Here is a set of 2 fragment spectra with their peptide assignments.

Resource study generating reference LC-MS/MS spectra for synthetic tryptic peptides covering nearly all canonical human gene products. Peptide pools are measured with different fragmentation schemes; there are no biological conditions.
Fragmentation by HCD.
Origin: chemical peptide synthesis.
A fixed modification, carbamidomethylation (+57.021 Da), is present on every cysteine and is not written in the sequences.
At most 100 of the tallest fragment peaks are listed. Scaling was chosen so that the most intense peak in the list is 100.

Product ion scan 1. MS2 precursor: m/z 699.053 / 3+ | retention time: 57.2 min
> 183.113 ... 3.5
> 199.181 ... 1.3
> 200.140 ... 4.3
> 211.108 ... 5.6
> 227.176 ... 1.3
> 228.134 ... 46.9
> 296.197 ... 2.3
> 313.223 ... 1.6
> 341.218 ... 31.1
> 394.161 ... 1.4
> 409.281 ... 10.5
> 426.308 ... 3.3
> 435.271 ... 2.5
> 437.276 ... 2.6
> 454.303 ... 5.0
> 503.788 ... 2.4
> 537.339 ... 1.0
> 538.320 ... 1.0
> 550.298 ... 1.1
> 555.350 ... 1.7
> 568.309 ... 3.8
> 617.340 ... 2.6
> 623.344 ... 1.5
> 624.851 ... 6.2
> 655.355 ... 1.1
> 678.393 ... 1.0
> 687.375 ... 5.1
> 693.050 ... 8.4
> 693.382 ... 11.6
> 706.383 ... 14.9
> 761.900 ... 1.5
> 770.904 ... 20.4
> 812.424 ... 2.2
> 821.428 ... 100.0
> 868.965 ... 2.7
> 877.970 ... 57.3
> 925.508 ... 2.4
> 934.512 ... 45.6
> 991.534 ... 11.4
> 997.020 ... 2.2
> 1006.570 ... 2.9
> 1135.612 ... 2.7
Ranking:
#1 LNLLTEYIEGGTLKDFLR - 99%
PTMs: none | Formula: C96H155N23O29 | Theoretical neutral mass: 2094.1361 Da | Precursor neutral mass: 2094.137 Da
Explained peaks:
ion	m/z
y3	435.27
y4	550.30
y5	678.39
y9	1006.57
y9^2+	503.79
y10	1135.61
y10^2+	568.31
y11^2+	624.85
y12^2+	706.38
y13^2+	770.90
y14^2+	821.43
y15^2+	877.97
y16^2+	934.51
y16^3+	623.34
y17^2+	991.53
b2	228.13
b3	341.22
b4	454.30
b5	555.35
y13-H2O^2+	761.90
y14-H2O^2+	812.42
y15-H2O^2+	868.97
y16-H2O^2+	925.51
b2-NH3	211.11
b4-NH3	437.28
b5-H2O	537.34
b5-NH3	538.32
a2	200.14
a3	313.22
a4	426.31
precursor-H2O^3+	693.05
precursor-NH3^3+	693.38
LL-CO internal	199.18
LL internal	227.18
TEY internal	394.16

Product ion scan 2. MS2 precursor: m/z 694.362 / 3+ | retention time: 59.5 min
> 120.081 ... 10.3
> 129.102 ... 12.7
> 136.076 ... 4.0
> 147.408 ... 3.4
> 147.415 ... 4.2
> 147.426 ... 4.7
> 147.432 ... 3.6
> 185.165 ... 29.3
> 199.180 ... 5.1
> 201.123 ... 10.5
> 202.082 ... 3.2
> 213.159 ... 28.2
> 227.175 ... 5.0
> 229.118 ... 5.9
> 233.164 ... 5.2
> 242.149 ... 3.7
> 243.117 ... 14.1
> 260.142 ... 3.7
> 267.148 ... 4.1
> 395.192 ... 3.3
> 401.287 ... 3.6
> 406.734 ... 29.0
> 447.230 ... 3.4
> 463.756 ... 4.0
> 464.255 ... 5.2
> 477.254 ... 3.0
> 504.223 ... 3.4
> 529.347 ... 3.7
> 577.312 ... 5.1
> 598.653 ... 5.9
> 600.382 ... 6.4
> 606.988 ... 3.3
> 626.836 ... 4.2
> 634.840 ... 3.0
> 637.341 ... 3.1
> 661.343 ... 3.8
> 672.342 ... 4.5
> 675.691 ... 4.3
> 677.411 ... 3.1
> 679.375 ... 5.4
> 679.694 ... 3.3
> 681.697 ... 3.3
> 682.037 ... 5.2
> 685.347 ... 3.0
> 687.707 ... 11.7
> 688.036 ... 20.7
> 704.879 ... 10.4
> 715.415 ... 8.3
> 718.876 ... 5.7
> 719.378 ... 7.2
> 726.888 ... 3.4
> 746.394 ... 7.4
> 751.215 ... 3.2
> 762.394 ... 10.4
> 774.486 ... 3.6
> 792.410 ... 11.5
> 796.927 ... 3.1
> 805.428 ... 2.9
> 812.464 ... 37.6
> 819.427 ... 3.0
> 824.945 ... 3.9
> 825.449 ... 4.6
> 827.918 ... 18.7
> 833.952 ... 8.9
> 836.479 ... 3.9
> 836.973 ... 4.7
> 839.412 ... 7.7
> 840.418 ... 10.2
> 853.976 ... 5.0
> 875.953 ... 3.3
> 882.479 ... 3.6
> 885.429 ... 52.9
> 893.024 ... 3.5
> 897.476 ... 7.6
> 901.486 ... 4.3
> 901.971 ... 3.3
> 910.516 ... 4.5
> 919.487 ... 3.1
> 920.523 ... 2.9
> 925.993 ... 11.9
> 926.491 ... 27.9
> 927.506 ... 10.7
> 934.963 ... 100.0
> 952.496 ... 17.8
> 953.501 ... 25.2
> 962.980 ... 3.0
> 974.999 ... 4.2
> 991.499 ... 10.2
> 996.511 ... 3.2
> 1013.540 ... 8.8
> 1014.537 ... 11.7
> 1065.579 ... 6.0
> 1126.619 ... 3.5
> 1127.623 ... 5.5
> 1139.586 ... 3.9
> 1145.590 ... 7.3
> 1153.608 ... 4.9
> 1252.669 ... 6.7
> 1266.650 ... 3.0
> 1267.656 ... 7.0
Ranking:
#1 VLVDMDGVLADFEGGFLRK - 99%
PTMs: none | Formula: C94H149N23O28S | Theoretical neutral mass: 2080.0663 Da | Precursor neutral mass: 2080.064 Da
Explained peaks:
ion	m/z
y6	677.41
y10	1139.59
y11	1252.67
y11^2+	626.84
y13^2+	704.88
y14^2+	762.39
y15^2+	827.92
y16^2+	885.43
y17^2+	934.96
y18^2+	991.50
y18^3+	661.34
b2	213.16
b10	1013.54
y1-H2O	129.10
a2	185.17
immonium F	120.08